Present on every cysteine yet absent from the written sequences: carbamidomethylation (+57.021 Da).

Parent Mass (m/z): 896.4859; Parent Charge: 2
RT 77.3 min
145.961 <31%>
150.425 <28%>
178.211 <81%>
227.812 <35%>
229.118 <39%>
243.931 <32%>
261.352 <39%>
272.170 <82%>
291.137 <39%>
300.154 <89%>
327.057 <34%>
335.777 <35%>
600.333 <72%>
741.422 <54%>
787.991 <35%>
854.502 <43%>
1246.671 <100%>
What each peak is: y2 272.170; y7 741.422; y8 854.502; y12 1246.671; b2 229.118; b3 300.154
Matches:
- DLAFVGFSTIGGELIPR (90%)
Molecular formula: C83H130N20O24; Monoisotopic mass: 1790.9567 Da; Precursor error: +0.3 ppm; Explained intensity: 47%; Backbone bonds with an ion: 6 of 16; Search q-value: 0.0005

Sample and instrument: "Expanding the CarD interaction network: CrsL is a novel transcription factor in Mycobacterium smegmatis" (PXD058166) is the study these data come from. Sample from Mycolicibacterium smegmatis. Conditions of this sample: material: cells; genotype: CarD-FLAG; treatment: anhydrotetracycline induction; dose: 1 ng/mL anhydrotetracycline; time: stationary phase (24 h); medium: Middlebrook 7H9 with 0.2% glycerol and 0.05% Tween 80; extract: anti-FLAG immunoprecipitation eluate. Digestion protease: trypsin. Peptides were fragmented with HCD and the spectra were recorded on Orbitrap Fusion Lumos.